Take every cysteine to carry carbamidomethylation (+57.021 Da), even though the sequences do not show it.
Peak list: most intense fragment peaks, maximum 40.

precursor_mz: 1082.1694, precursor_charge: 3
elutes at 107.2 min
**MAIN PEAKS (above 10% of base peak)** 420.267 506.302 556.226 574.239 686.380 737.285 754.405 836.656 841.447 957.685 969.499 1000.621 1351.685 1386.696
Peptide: [Acetyl]-VDSTEYEVASQPEVETSPLGDGASPGPEQVK
Confidence: 60%
Observed mass: 3243.486 Da
Identified fragments: 754.405 = y7 | 841.447 = y8 | 969.499 = y10 | 1351.685 = y14 | 574.239 = b5 | 737.285 = b6 | 556.226 = b5-H2O

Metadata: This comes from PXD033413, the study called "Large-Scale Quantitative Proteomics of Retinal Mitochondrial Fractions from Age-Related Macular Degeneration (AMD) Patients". The sample originates from Homo sapiens. The sample: material: retinal pigment epithelium, organelle-enriched fraction; clinical group: early AMD (Minnesota Grading System stage 2). The digest was prepared with trypsin. Instrument of acquisition: Orbitrap Fusion Lumos.